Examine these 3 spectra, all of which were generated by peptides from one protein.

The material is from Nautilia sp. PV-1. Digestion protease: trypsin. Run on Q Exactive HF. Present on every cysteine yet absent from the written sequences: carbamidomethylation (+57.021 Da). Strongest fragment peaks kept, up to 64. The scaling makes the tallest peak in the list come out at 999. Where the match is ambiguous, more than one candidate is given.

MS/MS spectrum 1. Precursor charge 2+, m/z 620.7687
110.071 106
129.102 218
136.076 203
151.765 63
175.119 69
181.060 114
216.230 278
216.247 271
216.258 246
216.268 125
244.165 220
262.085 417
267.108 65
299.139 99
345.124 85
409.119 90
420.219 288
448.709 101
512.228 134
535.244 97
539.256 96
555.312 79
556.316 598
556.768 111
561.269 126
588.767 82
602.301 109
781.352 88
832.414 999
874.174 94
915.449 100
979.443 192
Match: NM[+15.9949]M[+15.9949]PLSDGSTR (confidence 99%)
Marked peaks: {"y1+": 175.119, "b2+": 262.085, "b3-CH4SO+": 345.124, "b3+": 409.119, "y4+": 420.219, "y5+": 535.244, "parent-CH4SO++": 588.767, "y8+": 832.414, "y9-CH4SO+": 915.449, "y9+": 979.443}

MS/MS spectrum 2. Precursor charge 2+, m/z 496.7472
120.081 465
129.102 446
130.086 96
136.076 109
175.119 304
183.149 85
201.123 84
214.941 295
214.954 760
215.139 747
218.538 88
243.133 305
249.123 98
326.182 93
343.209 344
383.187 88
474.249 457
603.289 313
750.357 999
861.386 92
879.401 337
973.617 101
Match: IEFEMPAR (confidence 99%)
Marked peaks: {"imm(F)": 120.081, "y1+": 175.119, "a2+": 215.139, "b2+": 243.133, "y3-NH3+": 326.182, "y3+": 343.209, "y4+": 474.249, "y5+": 603.289, "y6+": 750.357, "y7-H2O+": 861.386, "y7+": 879.401}

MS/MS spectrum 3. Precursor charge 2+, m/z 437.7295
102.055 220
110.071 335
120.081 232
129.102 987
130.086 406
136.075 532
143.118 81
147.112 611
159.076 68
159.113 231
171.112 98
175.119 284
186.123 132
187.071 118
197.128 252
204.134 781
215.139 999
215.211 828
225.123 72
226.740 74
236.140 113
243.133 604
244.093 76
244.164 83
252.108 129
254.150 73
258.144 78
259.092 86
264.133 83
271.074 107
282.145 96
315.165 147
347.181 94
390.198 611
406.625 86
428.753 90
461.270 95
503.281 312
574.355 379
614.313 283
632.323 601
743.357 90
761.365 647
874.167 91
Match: IEELGEGK (confidence 99%)
Marked peaks: {"imm(E)": 102.055, "y1-H2O+": 129.102, "y1-NH3+": 130.086, "int LG-CO": 143.118, "y1+": 147.112, "int GE-CO": 159.076, "int LG": 171.112, "y2-H2O+": 186.123, "int GE": 187.071, "y2+": 204.134, "a2+": 215.139, "b2-H2O+": 225.123, "b2+": 243.133, "int GEG": 244.093, "int EE": 259.092, "y3-H2O+": 315.165, "y4+": 390.198, "y5+": 503.281, "y6-H2O+": 614.313, "y6+": 632.323, "y7-H2O+": 743.357, "y7+": 761.365}

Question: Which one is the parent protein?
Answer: Large ribosomal subunit assembly factor BipA (typA, B9L646, Nautilia profundicola).

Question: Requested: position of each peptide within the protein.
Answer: IEELGEGK (346-353), NMMPLSDGSTR (426-436), IEFEMPAR (437-444).

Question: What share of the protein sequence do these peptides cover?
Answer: A total of 27 of 602 residues (4%).